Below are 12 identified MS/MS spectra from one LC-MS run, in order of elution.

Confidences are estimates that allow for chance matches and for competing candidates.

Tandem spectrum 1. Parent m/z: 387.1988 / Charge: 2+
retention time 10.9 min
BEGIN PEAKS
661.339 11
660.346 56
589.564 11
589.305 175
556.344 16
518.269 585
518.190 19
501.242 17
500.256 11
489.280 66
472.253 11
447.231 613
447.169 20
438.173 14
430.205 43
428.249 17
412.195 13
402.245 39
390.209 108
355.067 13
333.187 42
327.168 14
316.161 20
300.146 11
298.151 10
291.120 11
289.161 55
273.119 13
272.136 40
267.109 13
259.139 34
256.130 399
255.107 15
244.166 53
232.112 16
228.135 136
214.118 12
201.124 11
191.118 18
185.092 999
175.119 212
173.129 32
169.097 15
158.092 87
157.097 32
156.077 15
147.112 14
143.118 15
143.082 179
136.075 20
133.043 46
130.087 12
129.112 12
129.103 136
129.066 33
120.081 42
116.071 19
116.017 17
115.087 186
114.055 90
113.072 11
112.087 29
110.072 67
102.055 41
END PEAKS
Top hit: (+42.01)-AAAAGGGTR (0.99)
Modified residues: acetylation on the N-terminus; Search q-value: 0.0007
Ions assigned:
BEGIN PEAKS
661.339 11 (unknown)
660.346 56 (y8)
589.564 11 (unknown)
589.305 175 (y7)
556.344 16 (unknown)
518.269 585 (y6)
518.190 19 (unknown)
501.242 17 (y6-NH3)
500.256 11 (y6-H2O)
489.280 66 (unknown)
472.253 11 (unknown)
447.231 613 (y5)
447.169 20 (unknown)
438.173 14 (unknown)
430.205 43 (y5-NH3)
428.249 17 (unknown)
412.195 13 (unknown)
402.245 39 (unknown)
390.209 108 (y4)
355.067 13 (unknown)
333.187 42 (y3)
327.168 14 (b4)
316.161 20 (y3-NH3)
300.146 11 (unknown)
298.151 10 (unknown)
291.120 11 (unknown)
289.161 55 (unknown)
273.119 13 (GGGT internal)
272.136 40 (unknown)
267.109 13 (unknown)
259.139 34 (y2-NH3)
256.130 399 (b3)
255.107 15 (unknown)
244.166 53 (unknown)
232.112 16 (unknown)
228.135 136 (a3)
214.118 12 (AAA internal)
201.124 11 (unknown)
191.118 18 (unknown)
185.092 999 (b2)
175.119 212 (y1)
173.129 32 (unknown)
169.097 15 (unknown)
158.092 87 (y1-NH3)
157.097 32 (a2)
156.077 15 (unknown)
147.112 14 (unknown)
143.118 15 (unknown)
143.082 179 (AA internal)
136.075 20 (unknown)
133.043 46 (unknown)
130.087 12 (unknown)
129.112 12 (Imm-R)
129.103 136 (unknown)
129.066 33 (AG internal)
120.081 42 (unknown)
116.071 19 (unknown)
116.017 17 (unknown)
115.087 186 (AA-CO internal)
114.055 90 (b1)
113.072 11 (unknown)
112.087 29 (Imm-R-NH3)
110.072 67 (unknown)
102.055 41 (unknown)
END PEAKS

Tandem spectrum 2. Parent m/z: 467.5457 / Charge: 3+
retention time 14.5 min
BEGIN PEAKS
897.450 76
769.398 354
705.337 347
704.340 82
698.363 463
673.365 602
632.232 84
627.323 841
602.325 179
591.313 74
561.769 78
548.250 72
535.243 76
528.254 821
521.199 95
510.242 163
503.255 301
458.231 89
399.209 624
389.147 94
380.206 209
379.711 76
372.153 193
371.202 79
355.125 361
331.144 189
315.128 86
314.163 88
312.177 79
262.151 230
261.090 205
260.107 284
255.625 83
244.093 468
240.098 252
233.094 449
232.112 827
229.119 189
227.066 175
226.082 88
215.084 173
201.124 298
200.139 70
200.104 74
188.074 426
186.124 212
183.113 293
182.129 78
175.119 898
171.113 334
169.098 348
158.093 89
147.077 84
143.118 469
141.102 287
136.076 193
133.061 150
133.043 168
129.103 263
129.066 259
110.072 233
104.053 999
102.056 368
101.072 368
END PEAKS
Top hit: MEQDQAAVESHR (0.99)
Modified residues: none; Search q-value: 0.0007
Ions assigned:
BEGIN PEAKS
897.450 76 (y8)
769.398 354 (y7)
705.337 347 (unknown)
704.340 82 (unknown)
698.363 463 (y6)
673.365 602 (unknown)
632.232 84 (b5)
627.323 841 (y5)
602.325 179 (unknown)
591.313 74 (unknown)
561.769 78 (y10-H2O^2)
548.250 72 (unknown)
535.243 76 (unknown)
528.254 821 (y4)
521.199 95 (unknown)
510.242 163 (y4-H2O)
503.255 301 (unknown)
458.231 89 (unknown)
399.209 624 (y3)
389.147 94 (b3)
380.206 209 (unknown)
379.711 76 (unknown)
372.153 193 (QDQ internal)
371.202 79 (unknown)
355.125 361 (unknown)
331.144 189 (unknown)
315.128 86 (DQA internal)
314.163 88 (y5^2)
312.177 79 (y2)
262.151 230 (unknown)
261.090 205 (b2)
260.107 284 (unknown)
255.625 83 (y4-H2O^2)
244.093 468 (unknown)
240.098 252 (unknown)
233.094 449 (a2)
232.112 827 (unknown)
229.119 189 (unknown)
227.066 175 (unknown)
226.082 88 (unknown)
215.084 173 (unknown)
201.124 298 (unknown)
200.139 70 (unknown)
200.104 74 (unknown)
188.074 426 (unknown)
186.124 212 (unknown)
183.113 293 (unknown)
182.129 78 (unknown)
175.119 898 (y1)
171.113 334 (unknown)
169.098 348 (unknown)
158.093 89 (y1-NH3)
147.077 84 (unknown)
143.118 469 (unknown)
141.102 287 (unknown)
136.076 193 (unknown)
133.061 150 (unknown)
133.043 168 (unknown)
129.103 263 (unknown)
129.066 259 (unknown)
110.072 233 (Imm-H)
104.053 999 (Imm-M)
102.056 368 (Imm-E)
101.072 368 (Imm-Q)
END PEAKS

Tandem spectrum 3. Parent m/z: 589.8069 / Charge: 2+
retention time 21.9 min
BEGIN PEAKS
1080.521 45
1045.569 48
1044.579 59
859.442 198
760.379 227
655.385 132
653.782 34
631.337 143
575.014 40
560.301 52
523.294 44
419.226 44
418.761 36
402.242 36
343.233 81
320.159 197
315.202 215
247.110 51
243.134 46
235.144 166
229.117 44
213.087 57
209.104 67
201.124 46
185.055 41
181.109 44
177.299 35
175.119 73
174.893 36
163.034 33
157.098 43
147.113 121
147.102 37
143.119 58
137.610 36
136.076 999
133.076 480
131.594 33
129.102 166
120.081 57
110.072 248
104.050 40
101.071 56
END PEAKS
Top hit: VGYVEAASSPAK (0.99)
Modified residues: none; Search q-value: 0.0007
Ions assigned:
BEGIN PEAKS
1080.521 45 (unknown)
1045.569 48 (unknown)
1044.579 59 (unknown)
859.442 198 (y9)
760.379 227 (y8)
655.385 132 (unknown)
653.782 34 (unknown)
631.337 143 (y7)
575.014 40 (unknown)
560.301 52 (y6)
523.294 44 (unknown)
419.226 44 (b4)
418.761 36 (unknown)
402.242 36 (unknown)
343.233 81 (unknown)
320.159 197 (b3)
315.202 215 (y3)
247.110 51 (unknown)
243.134 46 (unknown)
235.144 166 (unknown)
229.117 44 (VE internal)
213.087 57 (unknown)
209.104 67 (unknown)
201.124 46 (y2-NH3)
185.055 41 (unknown)
181.109 44 (unknown)
177.299 35 (unknown)
175.119 73 (unknown)
174.893 36 (unknown)
163.034 33 (unknown)
157.098 43 (b2)
147.113 121 (y1)
147.102 37 (unknown)
143.119 58 (unknown)
137.610 36 (unknown)
136.076 999 (Imm-Y)
133.076 480 (unknown)
131.594 33 (unknown)
129.102 166 (a2)
120.081 57 (unknown)
110.072 248 (unknown)
104.050 40 (unknown)
101.071 56 (unknown)
END PEAKS

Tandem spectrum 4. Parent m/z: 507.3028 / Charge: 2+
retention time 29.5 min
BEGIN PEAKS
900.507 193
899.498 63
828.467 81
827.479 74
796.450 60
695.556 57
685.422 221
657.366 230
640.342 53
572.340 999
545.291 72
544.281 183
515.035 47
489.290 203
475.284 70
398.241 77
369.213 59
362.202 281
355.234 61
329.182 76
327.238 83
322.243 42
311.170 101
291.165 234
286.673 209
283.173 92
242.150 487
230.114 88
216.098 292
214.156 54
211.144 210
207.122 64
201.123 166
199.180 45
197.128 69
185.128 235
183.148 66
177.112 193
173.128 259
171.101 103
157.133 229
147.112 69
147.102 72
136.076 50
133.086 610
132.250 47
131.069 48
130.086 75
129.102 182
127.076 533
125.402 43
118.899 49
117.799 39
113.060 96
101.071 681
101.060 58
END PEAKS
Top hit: ISQLPLASGK (0.99)
Modified residues: none; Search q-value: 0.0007
Ions assigned:
BEGIN PEAKS
900.507 193 (y9)
899.498 63 (unknown)
828.467 81 (unknown)
827.479 74 (unknown)
796.450 60 (y8-NH3)
695.556 57 (unknown)
685.422 221 (y7)
657.366 230 (unknown)
640.342 53 (unknown)
572.340 999 (y6)
545.291 72 (unknown)
544.281 183 (unknown)
515.035 47 (unknown)
489.290 203 (unknown)
475.284 70 (y5)
398.241 77 (y8-H2O^2)
369.213 59 (PLAS internal)
362.202 281 (y4)
355.234 61 (unknown)
329.182 76 (b3)
327.238 83 (unknown)
322.243 42 (unknown)
311.170 101 (b3-H2O)
291.165 234 (y3)
286.673 209 (y6^2)
283.173 92 (unknown)
242.150 487 (unknown)
230.114 88 (unknown)
216.098 292 (ASG internal)
214.156 54 (unknown)
211.144 210 (unknown)
207.122 64 (unknown)
201.123 166 (b2)
199.180 45 (unknown)
197.128 69 (unknown)
185.128 235 (unknown)
183.148 66 (unknown)
177.112 193 (unknown)
173.128 259 (a2)
171.101 103 (unknown)
157.133 229 (unknown)
147.112 69 (y1)
147.102 72 (unknown)
136.076 50 (unknown)
133.086 610 (unknown)
132.250 47 (unknown)
131.069 48 (unknown)
130.086 75 (y1-NH3)
129.102 182 (y1-H2O)
127.076 533 (unknown)
125.402 43 (unknown)
118.899 49 (unknown)
117.799 39 (unknown)
113.060 96 (unknown)
101.071 681 (Imm-Q)
101.060 58 (unknown)
END PEAKS

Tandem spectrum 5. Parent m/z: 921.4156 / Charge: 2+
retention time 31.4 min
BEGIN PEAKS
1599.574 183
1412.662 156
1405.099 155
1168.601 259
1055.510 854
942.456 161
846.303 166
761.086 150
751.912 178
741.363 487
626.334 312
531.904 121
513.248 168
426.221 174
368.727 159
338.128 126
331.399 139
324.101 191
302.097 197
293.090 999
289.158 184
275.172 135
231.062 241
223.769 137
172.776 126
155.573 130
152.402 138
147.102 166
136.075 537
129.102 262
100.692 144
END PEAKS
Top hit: DDAQDEINTVDLSHNR (0.99)
Modified residues: none; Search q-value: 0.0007
Ions assigned:
BEGIN PEAKS
1599.574 183 (unknown)
1412.662 156 (y12)
1405.099 155 (unknown)
1168.601 259 (y10)
1055.510 854 (y9)
942.456 161 (unknown)
846.303 166 (unknown)
761.086 150 (unknown)
751.912 178 (unknown)
741.363 487 (y6)
626.334 312 (y5)
531.904 121 (unknown)
513.248 168 (y4)
426.221 174 (y3)
368.727 159 (unknown)
338.128 126 (unknown)
331.399 139 (unknown)
324.101 191 (unknown)
302.097 197 (b3)
293.090 999 (unknown)
289.158 184 (y2)
275.172 135 (unknown)
231.062 241 (b2)
223.769 137 (unknown)
172.776 126 (unknown)
155.573 130 (unknown)
152.402 138 (unknown)
147.102 166 (unknown)
136.075 537 (unknown)
129.102 262 (unknown)
100.692 144 (unknown)
END PEAKS

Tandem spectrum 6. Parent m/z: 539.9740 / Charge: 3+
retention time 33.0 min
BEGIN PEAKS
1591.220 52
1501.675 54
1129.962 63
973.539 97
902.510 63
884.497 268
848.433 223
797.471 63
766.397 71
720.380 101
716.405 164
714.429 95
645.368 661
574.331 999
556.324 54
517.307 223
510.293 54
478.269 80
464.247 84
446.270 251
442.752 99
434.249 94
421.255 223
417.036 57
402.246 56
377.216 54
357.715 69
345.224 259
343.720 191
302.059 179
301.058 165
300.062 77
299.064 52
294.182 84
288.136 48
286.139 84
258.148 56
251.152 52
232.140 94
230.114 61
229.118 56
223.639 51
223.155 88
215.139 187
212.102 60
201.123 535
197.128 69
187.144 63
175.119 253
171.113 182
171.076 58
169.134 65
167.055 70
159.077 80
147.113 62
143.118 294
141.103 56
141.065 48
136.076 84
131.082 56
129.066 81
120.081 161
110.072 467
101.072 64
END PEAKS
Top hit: AVIHPPVTSAAGATLGR (0.99)
Modified residues: none; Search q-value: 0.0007
Ions assigned:
BEGIN PEAKS
1591.220 52 (unknown)
1501.675 54 (unknown)
1129.962 63 (unknown)
973.539 97 (b10)
902.510 63 (b9)
884.497 268 (b9-H2O)
848.433 223 (unknown)
797.471 63 (b8-H2O)
766.397 71 (unknown)
720.380 101 (unknown)
716.405 164 (y8)
714.429 95 (b7)
645.368 661 (y7)
574.331 999 (y6)
556.324 54 (y6-H2O)
517.307 223 (y5)
510.293 54 (unknown)
478.269 80 (b10-H2O^2)
464.247 84 (unknown)
446.270 251 (y4)
442.752 99 (b9-H2O^2)
434.249 94 (unknown)
421.255 223 (b4)
417.036 57 (unknown)
402.246 56 (unknown)
377.216 54 (unknown)
357.715 69 (b7^2)
345.224 259 (y3)
343.720 191 (unknown)
302.059 179 (unknown)
301.058 165 (unknown)
300.062 77 (unknown)
299.064 52 (unknown)
294.182 84 (PPV internal)
288.136 48 (unknown)
286.139 84 (unknown)
258.148 56 (unknown)
251.152 52 (IH internal)
232.140 94 (y2)
230.114 61 (SAA internal)
229.118 56 (unknown)
223.639 51 (y4^2)
223.155 88 (IH-CO internal)
215.139 187 (TL internal)
212.102 60 (SAA-H2O internal)
201.123 535 (VT internal)
197.128 69 (PV internal)
187.144 63 (TL-CO internal)
175.119 253 (y1)
171.113 182 (b2)
171.076 58 (unknown)
169.134 65 (PV-CO internal)
167.055 70 (unknown)
159.077 80 (SA internal)
147.113 62 (unknown)
143.118 294 (a2)
141.103 56 (unknown)
141.065 48 (SA-H2O internal)
136.076 84 (unknown)
131.082 56 (SA-CO internal)
129.066 81 (AG internal)
120.081 161 (unknown)
110.072 467 (Imm-H)
101.072 64 (AG-CO internal)
END PEAKS

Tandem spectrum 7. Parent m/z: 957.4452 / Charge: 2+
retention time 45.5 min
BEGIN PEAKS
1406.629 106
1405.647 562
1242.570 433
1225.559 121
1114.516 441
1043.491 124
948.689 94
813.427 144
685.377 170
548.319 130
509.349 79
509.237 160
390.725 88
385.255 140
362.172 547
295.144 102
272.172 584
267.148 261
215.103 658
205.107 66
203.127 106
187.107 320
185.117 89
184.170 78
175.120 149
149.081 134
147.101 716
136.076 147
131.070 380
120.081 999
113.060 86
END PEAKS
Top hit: DVFFYQADDQHYIPR (0.99)
Modified residues: none; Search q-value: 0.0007
Ions assigned:
BEGIN PEAKS
1406.629 106 (unknown)
1405.647 562 (y11)
1242.570 433 (y10)
1225.559 121 (y10-NH3)
1114.516 441 (y9)
1043.491 124 (y8)
948.689 94 (unknown)
813.427 144 (y6)
685.377 170 (y5)
548.319 130 (y4)
509.349 79 (unknown)
509.237 160 (b4)
390.725 88 (unknown)
385.255 140 (y3)
362.172 547 (b3)
295.144 102 (FF internal)
272.172 584 (y2)
267.148 261 (FF-CO internal)
215.103 658 (b2)
205.107 66 (unknown)
203.127 106 (unknown)
187.107 320 (a2)
185.117 89 (unknown)
184.170 78 (unknown)
175.120 149 (y1)
149.081 134 (unknown)
147.101 716 (unknown)
136.076 147 (Imm-Y)
131.070 380 (unknown)
120.081 999 (Imm-F)
113.060 86 (unknown)
END PEAKS

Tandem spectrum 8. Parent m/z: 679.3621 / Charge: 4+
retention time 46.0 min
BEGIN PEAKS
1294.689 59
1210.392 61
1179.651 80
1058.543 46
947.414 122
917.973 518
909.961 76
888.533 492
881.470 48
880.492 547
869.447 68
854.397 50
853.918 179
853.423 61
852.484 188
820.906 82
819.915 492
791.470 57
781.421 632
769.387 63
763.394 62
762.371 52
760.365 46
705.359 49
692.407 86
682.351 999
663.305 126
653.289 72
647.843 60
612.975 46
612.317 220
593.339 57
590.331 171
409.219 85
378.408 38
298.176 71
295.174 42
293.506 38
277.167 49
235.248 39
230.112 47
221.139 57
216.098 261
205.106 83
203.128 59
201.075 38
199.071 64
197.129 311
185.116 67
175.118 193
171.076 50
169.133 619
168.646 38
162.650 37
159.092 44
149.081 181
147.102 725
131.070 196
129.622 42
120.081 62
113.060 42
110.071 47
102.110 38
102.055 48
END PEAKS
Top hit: RPELADVVPVTQDDGPHPVVAIAYR (0.99)
Modified residues: none; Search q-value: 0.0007
Ions assigned:
BEGIN PEAKS
1294.689 59 (y12)
1210.392 61 (unknown)
1179.651 80 (y11)
1058.543 46 (unknown)
947.414 122 (unknown)
917.973 518 (y17^2)
909.961 76 (unknown)
888.533 492 (y8)
881.470 48 (unknown)
880.492 547 (b8)
869.447 68 (y16^2)
854.397 50 (unknown)
853.918 179 (unknown)
853.423 61 (unknown)
852.484 188 (unknown)
820.906 82 (unknown)
819.915 492 (y15^2)
791.470 57 (y7)
781.421 632 (b7)
769.387 63 (y14^2)
763.394 62 (unknown)
762.371 52 (unknown)
760.365 46 (unknown)
705.359 49 (y13^2)
692.407 86 (y6)
682.351 999 (b6)
663.305 126 (unknown)
653.289 72 (unknown)
647.843 60 (y12^2)
612.975 46 (unknown)
612.317 220 (y17^3)
593.339 57 (y5)
590.331 171 (y11^2)
409.219 85 (y3)
378.408 38 (unknown)
298.176 71 (PVT internal)
295.174 42 (unknown)
293.506 38 (unknown)
277.167 49 (unknown)
235.248 39 (unknown)
230.112 47 (TQ internal)
221.139 57 (unknown)
216.098 261 (unknown)
205.106 83 (unknown)
203.128 59 (unknown)
201.075 38 (unknown)
199.071 64 (unknown)
197.129 311 (VP internal)
185.116 67 (unknown)
175.118 193 (y1)
171.076 50 (unknown)
169.133 619 (VP-CO internal)
168.646 38 (unknown)
162.650 37 (unknown)
159.092 44 (unknown)
149.081 181 (unknown)
147.102 725 (unknown)
131.070 196 (unknown)
129.622 42 (unknown)
120.081 62 (unknown)
113.060 42 (unknown)
110.071 47 (Imm-H)
102.110 38 (unknown)
102.055 48 (Imm-E)
END PEAKS

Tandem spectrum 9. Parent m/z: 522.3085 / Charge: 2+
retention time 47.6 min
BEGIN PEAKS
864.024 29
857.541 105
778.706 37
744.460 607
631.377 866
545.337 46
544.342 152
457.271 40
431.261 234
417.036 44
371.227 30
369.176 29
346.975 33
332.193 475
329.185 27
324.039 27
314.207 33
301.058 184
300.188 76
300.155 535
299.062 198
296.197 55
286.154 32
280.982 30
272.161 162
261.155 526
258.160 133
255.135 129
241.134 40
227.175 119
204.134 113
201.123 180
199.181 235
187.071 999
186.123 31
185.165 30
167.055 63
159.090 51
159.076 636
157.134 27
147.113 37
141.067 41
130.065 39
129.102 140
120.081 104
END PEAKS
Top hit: DALLSLVAGGK (0.99)
Modified residues: none; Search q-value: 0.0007
Ions assigned:
BEGIN PEAKS
864.024 29 (unknown)
857.541 105 (y9)
778.706 37 (unknown)
744.460 607 (y8)
631.377 866 (y7)
545.337 46 (unknown)
544.342 152 (y6)
457.271 40 (unknown)
431.261 234 (y5)
417.036 44 (unknown)
371.227 30 (SLVA internal)
369.176 29 (unknown)
346.975 33 (unknown)
332.193 475 (y4)
329.185 27 (unknown)
324.039 27 (unknown)
314.207 33 (LLS internal)
301.058 184 (unknown)
300.188 76 (unknown)
300.155 535 (b3)
299.062 198 (unknown)
296.197 55 (LLS-H2O internal)
286.154 32 (unknown)
280.982 30 (unknown)
272.161 162 (a3)
261.155 526 (y3)
258.160 133 (unknown)
255.135 129 (unknown)
241.134 40 (unknown)
227.175 119 (LL internal)
204.134 113 (y2)
201.123 180 (LS internal)
199.181 235 (LL-CO internal)
187.071 999 (b2)
186.123 31 (y2-H2O)
185.165 30 (unknown)
167.055 63 (unknown)
159.090 51 (unknown)
159.076 636 (a2)
157.134 27 (unknown)
147.113 37 (y1)
141.067 41 (unknown)
130.065 39 (unknown)
129.102 140 (y1-H2O)
120.081 104 (unknown)
END PEAKS

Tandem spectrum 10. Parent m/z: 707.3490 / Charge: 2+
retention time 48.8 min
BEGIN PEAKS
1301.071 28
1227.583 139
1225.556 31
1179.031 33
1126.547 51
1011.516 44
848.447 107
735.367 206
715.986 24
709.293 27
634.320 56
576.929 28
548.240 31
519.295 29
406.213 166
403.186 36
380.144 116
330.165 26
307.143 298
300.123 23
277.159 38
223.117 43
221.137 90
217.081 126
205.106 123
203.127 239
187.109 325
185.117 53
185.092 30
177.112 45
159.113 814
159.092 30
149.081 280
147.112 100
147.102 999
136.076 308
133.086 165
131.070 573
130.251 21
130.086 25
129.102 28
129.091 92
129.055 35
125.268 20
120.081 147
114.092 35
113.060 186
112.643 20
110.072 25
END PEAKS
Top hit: SVTDYITDIVC(+57.02)K (0.99)
Modified residues: carbamidomethylation on C11; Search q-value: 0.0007
Ions assigned:
BEGIN PEAKS
1301.071 28 (unknown)
1227.583 139 (y10)
1225.556 31 (unknown)
1179.031 33 (unknown)
1126.547 51 (y9)
1011.516 44 (y8)
848.447 107 (y7)
735.367 206 (y6)
715.986 24 (unknown)
709.293 27 (unknown)
634.320 56 (y5)
576.929 28 (unknown)
548.240 31 (b5-H2O)
519.295 29 (y4)
406.213 166 (y3)
403.186 36 (b4)
380.144 116 (TDY internal)
330.165 26 (ITD internal)
307.143 298 (y2)
300.123 23 (unknown)
277.159 38 (unknown)
223.117 43 (unknown)
221.137 90 (unknown)
217.081 126 (TD internal)
205.106 123 (unknown)
203.127 239 (unknown)
187.109 325 (b2)
185.117 53 (unknown)
185.092 30 (unknown)
177.112 45 (unknown)
159.113 814 (a2)
159.092 30 (unknown)
149.081 280 (unknown)
147.112 100 (y1)
147.102 999 (unknown)
136.076 308 (Imm-Y)
133.086 165 (unknown)
131.070 573 (unknown)
130.251 21 (unknown)
130.086 25 (y1-NH3)
129.102 28 (y1-H2O)
129.091 92 (unknown)
129.055 35 (unknown)
125.268 20 (unknown)
120.081 147 (unknown)
114.092 35 (unknown)
113.060 186 (unknown)
112.643 20 (unknown)
110.072 25 (unknown)
END PEAKS

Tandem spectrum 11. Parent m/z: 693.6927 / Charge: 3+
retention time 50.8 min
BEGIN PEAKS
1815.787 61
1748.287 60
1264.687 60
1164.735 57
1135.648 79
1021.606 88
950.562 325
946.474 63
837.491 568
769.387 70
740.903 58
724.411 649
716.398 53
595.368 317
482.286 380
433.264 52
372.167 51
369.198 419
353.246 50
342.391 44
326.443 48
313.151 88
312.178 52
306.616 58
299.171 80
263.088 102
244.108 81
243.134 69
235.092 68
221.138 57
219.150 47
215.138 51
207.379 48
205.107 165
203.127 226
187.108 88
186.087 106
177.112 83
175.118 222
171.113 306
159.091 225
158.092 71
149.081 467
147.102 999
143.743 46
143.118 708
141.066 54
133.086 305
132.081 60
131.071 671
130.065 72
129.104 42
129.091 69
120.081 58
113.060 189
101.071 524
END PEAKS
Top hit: AVQGWGTDENALIEILGHR (0.99)
Modified residues: none; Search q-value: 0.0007
Ions assigned:
BEGIN PEAKS
1815.787 61 (unknown)
1748.287 60 (unknown)
1264.687 60 (y11)
1164.735 57 (unknown)
1135.648 79 (y10)
1021.606 88 (y9)
950.562 325 (y8)
946.474 63 (y17-NH3^2)
837.491 568 (y7)
769.387 70 (y14^2)
740.903 58 (y13^2)
724.411 649 (y6)
716.398 53 (unknown)
595.368 317 (y5)
482.286 380 (y4)
433.264 52 (unknown)
372.167 51 (QGW internal)
369.198 419 (y3)
353.246 50 (unknown)
342.391 44 (unknown)
326.443 48 (unknown)
313.151 88 (unknown)
312.178 52 (y2)
306.616 58 (unknown)
299.171 80 (b3)
263.088 102 (unknown)
244.108 81 (GW internal)
243.134 69 (IE internal)
235.092 68 (unknown)
221.138 57 (unknown)
219.150 47 (unknown)
215.138 51 (IE-CO internal)
207.379 48 (unknown)
205.107 165 (unknown)
203.127 226 (unknown)
187.108 88 (unknown)
186.087 106 (QG internal)
177.112 83 (unknown)
175.118 222 (y1)
171.113 306 (b2)
159.091 225 (Imm-W)
158.092 71 (y1-NH3)
149.081 467 (unknown)
147.102 999 (unknown)
143.743 46 (unknown)
143.118 708 (a2)
141.066 54 (unknown)
133.086 305 (unknown)
132.081 60 (unknown)
131.071 671 (unknown)
130.065 72 (unknown)
129.104 42 (unknown)
129.091 69 (unknown)
120.081 58 (unknown)
113.060 189 (unknown)
101.071 524 (Imm-Q)
END PEAKS

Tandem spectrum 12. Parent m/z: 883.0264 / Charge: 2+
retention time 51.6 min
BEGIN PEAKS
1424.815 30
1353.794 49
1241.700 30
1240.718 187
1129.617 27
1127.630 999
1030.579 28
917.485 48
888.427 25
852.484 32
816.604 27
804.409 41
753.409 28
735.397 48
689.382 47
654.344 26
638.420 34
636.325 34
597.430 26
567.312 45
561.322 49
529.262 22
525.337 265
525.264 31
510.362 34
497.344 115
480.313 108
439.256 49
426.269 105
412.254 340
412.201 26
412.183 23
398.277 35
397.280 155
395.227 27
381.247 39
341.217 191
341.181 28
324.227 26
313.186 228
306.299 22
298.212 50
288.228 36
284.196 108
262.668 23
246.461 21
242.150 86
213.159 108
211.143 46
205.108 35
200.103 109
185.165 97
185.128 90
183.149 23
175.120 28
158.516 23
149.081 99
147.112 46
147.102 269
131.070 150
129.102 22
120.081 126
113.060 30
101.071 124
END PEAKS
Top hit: VLQALIPILDQSVVEK (0.99)
Modified residues: none; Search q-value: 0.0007
Ions assigned:
BEGIN PEAKS
1424.815 30 (y13)
1353.794 49 (y12)
1241.700 30 (unknown)
1240.718 187 (y11)
1129.617 27 (unknown)
1127.630 999 (y10)
1030.579 28 (y9)
917.485 48 (y8)
888.427 25 (unknown)
852.484 32 (unknown)
816.604 27 (unknown)
804.409 41 (y7)
753.409 28 (unknown)
735.397 48 (unknown)
689.382 47 (y6)
654.344 26 (PILDQS internal)
638.420 34 (b6)
636.325 34 (unknown)
597.430 26 (unknown)
567.312 45 (PILDQ internal)
561.322 49 (y5)
529.262 22 (unknown)
525.337 265 (b5)
525.264 31 (unknown)
510.362 34 (unknown)
497.344 115 (a5)
480.313 108 (unknown)
439.256 49 (PILD internal)
426.269 105 (LQAL internal)
412.254 340 (b4)
412.201 26 (unknown)
412.183 23 (unknown)
398.277 35 (unknown)
397.280 155 (unknown)
395.227 27 (b4-NH3)
381.247 39 (unknown)
341.217 191 (b3)
341.181 28 (unknown)
324.227 26 (LIP internal)
313.186 228 (LQA internal)
306.299 22 (unknown)
298.212 50 (ALI internal)
288.228 36 (unknown)
284.196 108 (unknown)
262.668 23 (unknown)
246.461 21 (unknown)
242.150 86 (LQ internal)
213.159 108 (b2)
211.143 46 (IP internal)
205.108 35 (unknown)
200.103 109 (QA internal)
185.165 97 (a2)
185.128 90 (AL internal)
183.149 23 (IP-CO internal)
175.120 28 (unknown)
158.516 23 (unknown)
149.081 99 (unknown)
147.112 46 (y1)
147.102 269 (unknown)
131.070 150 (unknown)
129.102 22 (y1-H2O)
120.081 126 (unknown)
113.060 30 (unknown)
101.071 124 (Imm-Q)
END PEAKS

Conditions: Species: Oryza sativa. The study identifies proteins that bind the rice protein MHZ9 by immunoprecipitation and mass spectrometry. Ethylene-treated etiolated seedlings expressing GFP-MHZ9 were to be compared with wild-type seedlings as negative control. Sample details: material: etiolated seedlings; treatment: ethylene; dose: 10 μL/L; time: 8 h ethylene, 2-day-old seedlings; extract: GFP-Trap immunoprecipitation. Protease used: trypsin. Spectra from Q Exactive.